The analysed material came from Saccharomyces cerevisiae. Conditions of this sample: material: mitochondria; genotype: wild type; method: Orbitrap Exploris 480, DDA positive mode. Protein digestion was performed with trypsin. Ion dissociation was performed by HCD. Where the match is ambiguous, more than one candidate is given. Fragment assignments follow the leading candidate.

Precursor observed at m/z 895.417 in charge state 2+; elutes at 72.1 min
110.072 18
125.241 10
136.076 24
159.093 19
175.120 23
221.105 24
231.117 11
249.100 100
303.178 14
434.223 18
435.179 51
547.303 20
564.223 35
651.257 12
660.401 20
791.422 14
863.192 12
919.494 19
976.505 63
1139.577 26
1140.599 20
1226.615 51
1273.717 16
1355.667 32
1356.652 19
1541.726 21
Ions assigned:
y1: 175.120
y2: 303.178
y3: 434.223
y4: 547.303
y5: 660.401
y6: 791.422
y7: 919.494
y8: 976.505
y9: 1139.577
y10: 1226.615
y11: 1355.667
y12: 1541.726
b2: 249.100
b3: 435.179
b4: 564.223
b5: 651.257
a2: 221.105
immonium H: 110.072
immonium Y: 136.076
immonium W: 159.093
Match: [-17.0265]-QHWESYGQMLLMQR, very high
Mods: cyclisation to pyroglutamate on the N-terminus
Monoisotopic mass: 1788.8076 Da
Bond coverage: 12 of 13
Source protein: Large ribosomal subunit protein mL38 (MRPL35, Q06678)
Neutral mass: 1788.819 Da